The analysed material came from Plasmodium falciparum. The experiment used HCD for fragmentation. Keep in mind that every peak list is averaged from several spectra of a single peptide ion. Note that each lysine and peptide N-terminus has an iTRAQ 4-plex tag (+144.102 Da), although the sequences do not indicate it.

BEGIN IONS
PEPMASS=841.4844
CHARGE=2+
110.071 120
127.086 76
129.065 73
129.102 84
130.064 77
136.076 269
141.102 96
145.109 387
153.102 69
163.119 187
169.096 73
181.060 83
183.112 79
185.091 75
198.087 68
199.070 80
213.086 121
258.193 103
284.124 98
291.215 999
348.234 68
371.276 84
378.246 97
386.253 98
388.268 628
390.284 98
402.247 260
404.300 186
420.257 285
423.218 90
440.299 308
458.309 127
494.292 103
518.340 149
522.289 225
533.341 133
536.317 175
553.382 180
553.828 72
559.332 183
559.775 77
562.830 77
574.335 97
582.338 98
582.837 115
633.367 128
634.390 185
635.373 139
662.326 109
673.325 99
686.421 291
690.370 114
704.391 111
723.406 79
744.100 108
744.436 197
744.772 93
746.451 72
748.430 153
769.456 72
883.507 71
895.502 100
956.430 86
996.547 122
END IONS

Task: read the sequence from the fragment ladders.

Precursor (2+) at m/z 841.4844: neutral mass 1680.954 Da.

y ions: C-terminus first, starting mass water plus a proton (19.018):
y1 291.215: +272.197 = K(+144.10)
y2 420.257: +129.042 = E
y3 533.341: +113.084 = L/I
y4 634.390: +101.049 = T
y5 748.430: +114.040 = N
y6 895.502: +147.072 = F
y7 996.547: +101.045 = T
The last y ion falls 685.41 short of MH+, which corresponds to an unresolved gap

b series from the N-terminal end, starting value H+ (1.007):
b1 258.193: +257.186 = L/I with the terminal +144.10
b2 371.276: +113.083 = L/I
b3 458.309: +87.033 = S
b5 686.421: +228.112 = a gap that may be D + L/I, or E + V, or M + P (this step gives no order)

Together the steps give LLS[228.112]TFNTLEK, with each open stretch written as its mass. Each L may be isoleucine.

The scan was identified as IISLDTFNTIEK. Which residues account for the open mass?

- LD: calculated 228.111, observed 228.112
The whole peptide comes to 1680.954 Da, against 1680.954 measured.

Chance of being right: 99%
What each peak is: 291.215 = y1, 420.257 = y2, 533.341 = y3, 634.390 = y4, 748.430 = y5, 895.502 = y6, 996.547 = y7, 258.193 = b1, 371.276 = b2, 458.309 = b3, 686.421 = b5, 402.247 = y2-18, 440.299 = b3-18, 553.382 = b4-18, 769.456 = b6-18, 145.109 = whole tag